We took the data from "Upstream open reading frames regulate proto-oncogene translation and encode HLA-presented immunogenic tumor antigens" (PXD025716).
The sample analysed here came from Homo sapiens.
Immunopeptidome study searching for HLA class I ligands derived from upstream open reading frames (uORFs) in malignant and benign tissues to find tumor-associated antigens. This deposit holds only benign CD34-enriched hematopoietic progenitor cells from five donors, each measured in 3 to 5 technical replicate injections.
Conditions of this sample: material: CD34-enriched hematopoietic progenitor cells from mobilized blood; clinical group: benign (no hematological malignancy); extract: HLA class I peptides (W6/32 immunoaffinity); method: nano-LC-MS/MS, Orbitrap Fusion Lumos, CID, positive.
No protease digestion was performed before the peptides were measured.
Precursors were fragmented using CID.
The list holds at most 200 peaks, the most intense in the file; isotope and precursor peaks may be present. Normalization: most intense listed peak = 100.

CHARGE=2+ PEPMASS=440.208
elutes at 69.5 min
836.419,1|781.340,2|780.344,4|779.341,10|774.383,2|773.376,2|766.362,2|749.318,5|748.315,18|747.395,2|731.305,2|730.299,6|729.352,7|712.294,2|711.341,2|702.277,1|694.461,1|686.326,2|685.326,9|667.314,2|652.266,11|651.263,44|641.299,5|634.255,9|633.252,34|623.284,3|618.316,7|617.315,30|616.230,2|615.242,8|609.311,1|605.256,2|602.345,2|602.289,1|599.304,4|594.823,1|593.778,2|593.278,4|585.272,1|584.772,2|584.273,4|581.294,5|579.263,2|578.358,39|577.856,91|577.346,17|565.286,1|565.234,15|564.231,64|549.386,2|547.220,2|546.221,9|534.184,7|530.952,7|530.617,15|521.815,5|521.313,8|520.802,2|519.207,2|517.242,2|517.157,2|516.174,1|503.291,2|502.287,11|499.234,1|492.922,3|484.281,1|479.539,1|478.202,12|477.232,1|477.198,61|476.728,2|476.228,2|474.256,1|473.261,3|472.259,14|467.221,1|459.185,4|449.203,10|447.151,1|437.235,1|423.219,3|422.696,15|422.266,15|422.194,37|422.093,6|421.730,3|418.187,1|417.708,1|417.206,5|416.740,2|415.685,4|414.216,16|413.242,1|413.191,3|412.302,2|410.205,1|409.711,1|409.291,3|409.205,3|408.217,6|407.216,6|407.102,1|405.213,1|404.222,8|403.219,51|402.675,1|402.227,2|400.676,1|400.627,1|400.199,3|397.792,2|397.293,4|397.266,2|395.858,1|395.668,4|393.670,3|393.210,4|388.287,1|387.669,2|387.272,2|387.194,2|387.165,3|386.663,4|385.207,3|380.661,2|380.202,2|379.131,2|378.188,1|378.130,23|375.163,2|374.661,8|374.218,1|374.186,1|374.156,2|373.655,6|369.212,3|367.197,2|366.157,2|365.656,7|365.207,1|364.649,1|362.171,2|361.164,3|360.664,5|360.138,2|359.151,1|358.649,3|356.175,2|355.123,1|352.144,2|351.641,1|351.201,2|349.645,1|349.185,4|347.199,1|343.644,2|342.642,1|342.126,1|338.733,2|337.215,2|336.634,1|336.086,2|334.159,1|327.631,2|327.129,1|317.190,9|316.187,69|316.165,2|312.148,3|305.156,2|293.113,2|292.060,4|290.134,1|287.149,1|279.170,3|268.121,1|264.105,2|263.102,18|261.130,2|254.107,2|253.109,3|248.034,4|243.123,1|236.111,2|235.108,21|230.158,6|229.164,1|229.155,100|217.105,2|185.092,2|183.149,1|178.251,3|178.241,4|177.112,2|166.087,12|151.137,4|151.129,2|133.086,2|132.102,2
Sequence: DFDVSSPL - confident, 99%
Mods: none
Elemental formula: C39H58N8O15
Bond coverage: 6 of 7
Order not shown by the fragments: D1-F2
Annotated peaks:
132.10,y1
185.09,internal-SP
229.16,y2
230.16,y2 isotope
235.11,a2
236.11,a2 isotope
263.10,b2
264.11,b2 isotope
316.19,y3
317.19,y3 isotope
362.17,internal-FDV
378.13,b3
379.13,b3 isotope
385.21,y4-H2O
403.22,y4
404.22,y4 isotope
449.20,a4
459.19,b4-H2O
477.20,b4
478.20,b4 isotope
484.28,y5-H2O
502.29,y5
503.29,y5 isotope
546.22,b5-H2O
547.22,b5-H2O isotope
564.23,b5
565.23,b5 isotope
599.30,y6-H2O
617.32,y6
618.32,y6 isotope
633.25,b6-H2O
634.26,b6-H2O isotope
651.26,b6
652.27,b6 isotope
730.30,b7-H2O
731.31,b7-H2O isotope
748.32,b7
749.32,b7 isotope